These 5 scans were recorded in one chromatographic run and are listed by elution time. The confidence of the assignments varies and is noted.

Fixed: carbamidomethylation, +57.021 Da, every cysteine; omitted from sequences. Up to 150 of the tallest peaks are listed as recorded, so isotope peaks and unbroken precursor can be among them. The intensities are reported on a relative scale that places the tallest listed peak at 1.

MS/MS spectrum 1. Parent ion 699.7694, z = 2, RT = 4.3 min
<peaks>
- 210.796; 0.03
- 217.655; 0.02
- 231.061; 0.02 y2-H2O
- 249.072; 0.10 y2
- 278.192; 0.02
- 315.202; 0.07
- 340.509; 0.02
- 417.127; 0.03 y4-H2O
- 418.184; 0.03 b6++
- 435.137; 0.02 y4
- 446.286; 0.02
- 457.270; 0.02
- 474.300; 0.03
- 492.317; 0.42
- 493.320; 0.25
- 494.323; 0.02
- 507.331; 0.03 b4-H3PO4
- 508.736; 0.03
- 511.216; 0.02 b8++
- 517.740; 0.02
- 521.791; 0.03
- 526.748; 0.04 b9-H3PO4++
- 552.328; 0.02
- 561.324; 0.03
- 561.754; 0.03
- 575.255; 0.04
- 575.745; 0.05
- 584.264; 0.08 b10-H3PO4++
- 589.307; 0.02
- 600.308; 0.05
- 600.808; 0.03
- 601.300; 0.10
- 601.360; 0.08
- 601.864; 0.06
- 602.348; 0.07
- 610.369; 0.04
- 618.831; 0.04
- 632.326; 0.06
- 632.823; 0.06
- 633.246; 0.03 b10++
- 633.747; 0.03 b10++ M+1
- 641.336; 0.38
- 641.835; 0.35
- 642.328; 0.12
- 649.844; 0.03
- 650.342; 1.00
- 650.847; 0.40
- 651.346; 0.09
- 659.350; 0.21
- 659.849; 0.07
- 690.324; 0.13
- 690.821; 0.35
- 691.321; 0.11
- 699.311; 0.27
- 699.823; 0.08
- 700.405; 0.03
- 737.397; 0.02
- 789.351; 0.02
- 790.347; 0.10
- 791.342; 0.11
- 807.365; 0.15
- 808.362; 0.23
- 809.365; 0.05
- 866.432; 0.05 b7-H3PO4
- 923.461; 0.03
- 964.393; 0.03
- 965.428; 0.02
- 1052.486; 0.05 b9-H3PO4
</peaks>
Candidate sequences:
- K[Label:2H(4)]R[Label:13C(6)]ET[Phospho]DDEGEDD [0.90]
Calculated monoisotopic mass: 1397.5229 Da
Precursor mass error: +1.0 ppm
Matched intensity: 8%
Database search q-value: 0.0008

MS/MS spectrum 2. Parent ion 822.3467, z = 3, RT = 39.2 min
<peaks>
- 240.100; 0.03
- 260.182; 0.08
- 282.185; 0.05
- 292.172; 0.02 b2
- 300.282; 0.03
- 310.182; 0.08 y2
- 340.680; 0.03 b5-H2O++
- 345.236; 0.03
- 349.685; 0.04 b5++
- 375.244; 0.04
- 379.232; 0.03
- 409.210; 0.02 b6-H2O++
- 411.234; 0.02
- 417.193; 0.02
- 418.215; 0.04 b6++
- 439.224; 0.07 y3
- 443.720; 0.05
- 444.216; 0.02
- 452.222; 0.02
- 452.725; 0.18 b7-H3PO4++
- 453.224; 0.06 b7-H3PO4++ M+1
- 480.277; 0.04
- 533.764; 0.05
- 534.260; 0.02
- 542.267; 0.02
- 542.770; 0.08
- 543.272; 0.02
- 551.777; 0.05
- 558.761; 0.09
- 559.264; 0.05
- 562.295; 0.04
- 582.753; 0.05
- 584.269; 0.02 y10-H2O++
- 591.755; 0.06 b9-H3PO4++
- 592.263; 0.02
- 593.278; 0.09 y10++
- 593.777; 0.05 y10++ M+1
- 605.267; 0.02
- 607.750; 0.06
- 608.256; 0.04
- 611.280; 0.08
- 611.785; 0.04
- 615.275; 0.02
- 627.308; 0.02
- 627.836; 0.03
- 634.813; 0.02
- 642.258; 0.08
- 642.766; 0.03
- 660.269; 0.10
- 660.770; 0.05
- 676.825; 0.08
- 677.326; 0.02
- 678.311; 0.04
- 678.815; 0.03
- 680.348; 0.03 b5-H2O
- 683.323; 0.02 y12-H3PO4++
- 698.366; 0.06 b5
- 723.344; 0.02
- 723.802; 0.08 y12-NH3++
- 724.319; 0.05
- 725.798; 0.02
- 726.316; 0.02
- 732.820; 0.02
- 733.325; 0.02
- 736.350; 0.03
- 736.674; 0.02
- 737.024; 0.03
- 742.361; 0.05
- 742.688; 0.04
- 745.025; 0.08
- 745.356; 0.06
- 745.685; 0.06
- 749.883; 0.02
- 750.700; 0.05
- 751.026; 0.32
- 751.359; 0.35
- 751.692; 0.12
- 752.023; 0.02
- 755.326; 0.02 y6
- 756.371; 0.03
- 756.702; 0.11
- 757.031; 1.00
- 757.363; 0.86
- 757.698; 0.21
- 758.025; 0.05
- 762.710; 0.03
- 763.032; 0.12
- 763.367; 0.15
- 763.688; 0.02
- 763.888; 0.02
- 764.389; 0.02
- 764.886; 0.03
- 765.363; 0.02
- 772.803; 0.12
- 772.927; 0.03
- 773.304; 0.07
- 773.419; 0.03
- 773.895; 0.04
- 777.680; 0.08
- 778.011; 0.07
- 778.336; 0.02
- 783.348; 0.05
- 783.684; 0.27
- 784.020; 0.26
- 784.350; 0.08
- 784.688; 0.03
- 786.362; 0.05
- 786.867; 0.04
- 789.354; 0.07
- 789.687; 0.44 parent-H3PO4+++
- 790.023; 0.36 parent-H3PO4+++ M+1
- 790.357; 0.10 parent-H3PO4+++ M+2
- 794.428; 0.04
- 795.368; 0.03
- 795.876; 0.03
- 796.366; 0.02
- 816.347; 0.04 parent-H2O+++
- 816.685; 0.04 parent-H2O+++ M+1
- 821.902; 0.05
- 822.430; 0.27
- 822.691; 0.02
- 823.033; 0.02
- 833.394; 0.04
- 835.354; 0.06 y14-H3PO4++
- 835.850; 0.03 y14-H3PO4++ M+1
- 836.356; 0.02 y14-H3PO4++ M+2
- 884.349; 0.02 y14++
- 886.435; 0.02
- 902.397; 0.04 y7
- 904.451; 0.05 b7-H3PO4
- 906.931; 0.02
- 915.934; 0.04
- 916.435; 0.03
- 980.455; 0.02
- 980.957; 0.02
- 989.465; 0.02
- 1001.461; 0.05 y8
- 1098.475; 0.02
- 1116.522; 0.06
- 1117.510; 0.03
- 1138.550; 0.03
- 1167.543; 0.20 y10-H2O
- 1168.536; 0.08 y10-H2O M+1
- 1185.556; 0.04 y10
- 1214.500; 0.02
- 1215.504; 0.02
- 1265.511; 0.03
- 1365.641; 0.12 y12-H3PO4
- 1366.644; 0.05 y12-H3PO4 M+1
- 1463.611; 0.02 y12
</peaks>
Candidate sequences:
- ER[Label:13C(6)]ER[Label:13C(6)]DHS[Phospho]PT[Phospho]PSVFNSDEER[Label:13C(6)] [0.80]
- ER[Label:13C(6)]ER[Label:13C(6)]DHS[Phospho]PTPS[Phospho]VFNSDEER[Label:13C(6)] [0.20]

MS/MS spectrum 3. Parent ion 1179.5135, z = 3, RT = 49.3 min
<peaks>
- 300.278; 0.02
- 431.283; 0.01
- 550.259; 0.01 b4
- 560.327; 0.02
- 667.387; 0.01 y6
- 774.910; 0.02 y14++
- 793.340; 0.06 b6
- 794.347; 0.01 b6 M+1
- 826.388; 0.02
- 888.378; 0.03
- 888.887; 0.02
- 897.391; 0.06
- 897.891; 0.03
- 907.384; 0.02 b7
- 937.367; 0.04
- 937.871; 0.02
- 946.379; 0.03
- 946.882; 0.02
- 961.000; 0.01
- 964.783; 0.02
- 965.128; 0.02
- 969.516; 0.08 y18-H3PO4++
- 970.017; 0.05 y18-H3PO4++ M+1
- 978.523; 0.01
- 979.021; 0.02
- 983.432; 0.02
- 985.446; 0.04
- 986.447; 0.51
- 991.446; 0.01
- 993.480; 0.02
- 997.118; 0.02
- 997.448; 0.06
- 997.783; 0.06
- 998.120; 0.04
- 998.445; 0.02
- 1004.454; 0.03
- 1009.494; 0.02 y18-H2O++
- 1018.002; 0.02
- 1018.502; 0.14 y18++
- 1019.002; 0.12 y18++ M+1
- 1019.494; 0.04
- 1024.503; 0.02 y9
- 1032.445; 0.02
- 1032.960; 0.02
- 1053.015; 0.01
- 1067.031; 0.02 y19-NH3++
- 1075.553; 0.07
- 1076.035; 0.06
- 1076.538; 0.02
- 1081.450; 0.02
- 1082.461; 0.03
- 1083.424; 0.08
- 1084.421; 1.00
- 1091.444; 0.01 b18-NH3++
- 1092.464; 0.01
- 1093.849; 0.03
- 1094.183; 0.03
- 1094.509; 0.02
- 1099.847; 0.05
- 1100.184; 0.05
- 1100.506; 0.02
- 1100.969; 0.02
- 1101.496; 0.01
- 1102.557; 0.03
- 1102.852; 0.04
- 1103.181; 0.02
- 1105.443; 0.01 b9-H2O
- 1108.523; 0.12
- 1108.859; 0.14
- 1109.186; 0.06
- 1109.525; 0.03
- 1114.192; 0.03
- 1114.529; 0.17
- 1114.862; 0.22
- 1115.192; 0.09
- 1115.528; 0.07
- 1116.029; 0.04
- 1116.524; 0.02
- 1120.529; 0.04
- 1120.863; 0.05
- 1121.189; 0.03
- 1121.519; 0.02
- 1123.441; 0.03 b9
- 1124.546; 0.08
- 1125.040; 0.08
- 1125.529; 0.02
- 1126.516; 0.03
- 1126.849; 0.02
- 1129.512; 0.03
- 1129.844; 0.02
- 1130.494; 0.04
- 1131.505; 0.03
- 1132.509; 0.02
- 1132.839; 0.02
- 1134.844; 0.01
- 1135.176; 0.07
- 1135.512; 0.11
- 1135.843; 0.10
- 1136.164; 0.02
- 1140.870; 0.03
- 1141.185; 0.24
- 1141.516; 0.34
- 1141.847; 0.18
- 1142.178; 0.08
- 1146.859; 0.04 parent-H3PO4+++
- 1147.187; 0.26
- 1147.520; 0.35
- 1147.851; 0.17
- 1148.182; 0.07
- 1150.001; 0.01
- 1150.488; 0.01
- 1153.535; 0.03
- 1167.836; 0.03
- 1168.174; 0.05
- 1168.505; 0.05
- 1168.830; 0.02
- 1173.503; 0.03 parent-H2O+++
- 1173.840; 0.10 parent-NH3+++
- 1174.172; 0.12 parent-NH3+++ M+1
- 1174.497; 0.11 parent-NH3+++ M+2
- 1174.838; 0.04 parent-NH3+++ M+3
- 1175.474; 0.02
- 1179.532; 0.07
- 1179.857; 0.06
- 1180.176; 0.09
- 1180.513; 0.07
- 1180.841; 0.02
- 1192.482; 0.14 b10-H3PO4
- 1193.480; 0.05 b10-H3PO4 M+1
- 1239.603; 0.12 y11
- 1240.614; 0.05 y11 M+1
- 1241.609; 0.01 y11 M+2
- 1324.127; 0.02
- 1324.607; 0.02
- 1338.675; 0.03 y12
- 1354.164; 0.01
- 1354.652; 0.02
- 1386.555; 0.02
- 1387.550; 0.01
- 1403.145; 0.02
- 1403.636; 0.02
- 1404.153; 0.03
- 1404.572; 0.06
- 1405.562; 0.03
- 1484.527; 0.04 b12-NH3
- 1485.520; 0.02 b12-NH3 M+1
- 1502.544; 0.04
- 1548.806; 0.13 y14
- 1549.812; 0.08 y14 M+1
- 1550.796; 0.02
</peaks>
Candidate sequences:
- EER[Label:13C(6)]EQDNSES[Phospho]PNGR[Label:13C(6)]TS[Phospho]PLVSQNNEQGSTLR[Label:13C(6)] [0.75]
- EER[Label:13C(6)]EQDNS[Phospho]ESPNGR[Label:13C(6)]TS[Phospho]PLVSQNNEQGSTLR[Label:13C(6)] [0.05]
- EER[Label:13C(6)]EQDNSES[Phospho]PNGR[Label:13C(6)]T[Phospho]SPLVSQNNEQGSTLR[Label:13C(6)] [0.05]

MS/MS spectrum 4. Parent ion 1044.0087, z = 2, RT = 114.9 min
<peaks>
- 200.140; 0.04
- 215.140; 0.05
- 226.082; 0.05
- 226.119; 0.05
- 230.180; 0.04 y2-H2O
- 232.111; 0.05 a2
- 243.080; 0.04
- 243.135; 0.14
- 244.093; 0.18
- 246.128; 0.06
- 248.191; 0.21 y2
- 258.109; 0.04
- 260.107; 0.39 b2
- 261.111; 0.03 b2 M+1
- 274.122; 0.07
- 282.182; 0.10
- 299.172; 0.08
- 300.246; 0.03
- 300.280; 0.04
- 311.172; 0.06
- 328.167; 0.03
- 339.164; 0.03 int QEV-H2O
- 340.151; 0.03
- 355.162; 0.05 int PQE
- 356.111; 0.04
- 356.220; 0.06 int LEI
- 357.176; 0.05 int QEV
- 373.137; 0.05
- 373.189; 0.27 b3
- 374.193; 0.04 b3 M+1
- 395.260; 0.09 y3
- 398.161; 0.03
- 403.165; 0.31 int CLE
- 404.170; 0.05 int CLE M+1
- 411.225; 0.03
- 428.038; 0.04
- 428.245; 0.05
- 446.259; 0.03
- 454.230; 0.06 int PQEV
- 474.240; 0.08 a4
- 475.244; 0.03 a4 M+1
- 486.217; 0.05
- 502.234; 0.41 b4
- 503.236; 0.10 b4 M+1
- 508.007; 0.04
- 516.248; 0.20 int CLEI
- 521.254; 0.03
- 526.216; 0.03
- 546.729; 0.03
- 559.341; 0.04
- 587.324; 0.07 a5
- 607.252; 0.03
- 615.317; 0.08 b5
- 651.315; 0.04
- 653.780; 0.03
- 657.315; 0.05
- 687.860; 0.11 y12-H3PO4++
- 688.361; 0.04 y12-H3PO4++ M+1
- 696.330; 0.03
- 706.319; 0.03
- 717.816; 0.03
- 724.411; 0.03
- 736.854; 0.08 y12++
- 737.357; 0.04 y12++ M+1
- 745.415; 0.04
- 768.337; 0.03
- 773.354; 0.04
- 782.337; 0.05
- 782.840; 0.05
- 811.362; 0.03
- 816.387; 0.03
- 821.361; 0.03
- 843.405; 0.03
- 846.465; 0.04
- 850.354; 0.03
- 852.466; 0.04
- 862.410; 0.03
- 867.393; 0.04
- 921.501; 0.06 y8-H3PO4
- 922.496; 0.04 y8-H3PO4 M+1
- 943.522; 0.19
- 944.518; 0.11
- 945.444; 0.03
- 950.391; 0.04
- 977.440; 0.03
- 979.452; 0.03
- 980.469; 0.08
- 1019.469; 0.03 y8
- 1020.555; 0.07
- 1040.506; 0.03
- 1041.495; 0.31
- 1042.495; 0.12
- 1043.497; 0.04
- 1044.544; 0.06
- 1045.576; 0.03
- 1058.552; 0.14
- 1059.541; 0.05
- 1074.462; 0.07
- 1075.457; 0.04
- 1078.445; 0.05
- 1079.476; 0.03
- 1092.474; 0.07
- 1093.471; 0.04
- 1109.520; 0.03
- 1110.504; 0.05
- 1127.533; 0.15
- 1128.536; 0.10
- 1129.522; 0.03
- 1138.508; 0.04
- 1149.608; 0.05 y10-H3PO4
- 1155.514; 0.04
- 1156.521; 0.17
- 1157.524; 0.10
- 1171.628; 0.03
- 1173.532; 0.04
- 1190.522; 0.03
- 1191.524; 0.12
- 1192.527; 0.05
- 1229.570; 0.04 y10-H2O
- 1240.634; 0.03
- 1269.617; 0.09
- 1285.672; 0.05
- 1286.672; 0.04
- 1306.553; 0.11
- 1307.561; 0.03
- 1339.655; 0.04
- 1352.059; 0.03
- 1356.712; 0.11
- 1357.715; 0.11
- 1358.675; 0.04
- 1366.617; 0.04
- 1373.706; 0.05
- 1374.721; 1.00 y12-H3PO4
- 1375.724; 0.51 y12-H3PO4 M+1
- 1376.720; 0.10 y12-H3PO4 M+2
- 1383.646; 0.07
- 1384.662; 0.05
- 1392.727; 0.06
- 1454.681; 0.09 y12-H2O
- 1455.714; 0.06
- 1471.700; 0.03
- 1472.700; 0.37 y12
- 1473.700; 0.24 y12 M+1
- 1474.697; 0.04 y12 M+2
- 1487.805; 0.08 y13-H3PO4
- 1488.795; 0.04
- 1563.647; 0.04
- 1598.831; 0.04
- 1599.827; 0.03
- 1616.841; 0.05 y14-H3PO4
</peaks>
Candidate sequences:
- VCLEIPQEVS[Phospho]QSELFPK[Label:2H(4)] [0.65]
- VCLEIPQEVSQS[Phospho]ELFPK[Label:2H(4)] [0.30]

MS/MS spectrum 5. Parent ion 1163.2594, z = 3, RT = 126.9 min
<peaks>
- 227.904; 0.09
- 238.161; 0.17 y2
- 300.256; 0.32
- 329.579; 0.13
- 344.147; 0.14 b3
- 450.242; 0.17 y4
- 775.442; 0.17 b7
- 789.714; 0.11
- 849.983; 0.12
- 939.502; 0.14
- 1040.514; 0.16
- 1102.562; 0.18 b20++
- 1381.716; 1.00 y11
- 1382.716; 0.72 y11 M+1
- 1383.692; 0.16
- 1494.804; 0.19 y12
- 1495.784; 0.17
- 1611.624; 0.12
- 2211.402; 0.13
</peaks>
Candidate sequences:
- EDVVLGR[Label:13C(6)]PM[Oxidation]T[Phospho]PTQIGPSLLPIMWQLYPDGR[Label:13C(6)] [0.60]
- EDVVLGR[Label:13C(6)]PM[Oxidation]TPTQIGPS[Phospho]LLPIMWQLYPDGR[Label:13C(6)] [0.20]
- EDVVLGR[Label:13C(6)]PM[Oxidation]TPT[Phospho]QIGPSLLPIMWQLYPDGR[Label:13C(6)] [0.10]

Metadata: Origin (species): Homo sapiens. Recorded for this sample: strain: Jurkat (CD22BBz CAR clone) co-incubated with NALM6; material: cells; time: 15 min co-incubation; extract: phosphopeptides (TiO2 and Fe-NTA enrichment); fraction: high pH fraction 5. Proteolytic enzyme: trypsin. Fragmentation by HCD; spectra measured on Q Exactive HF-X.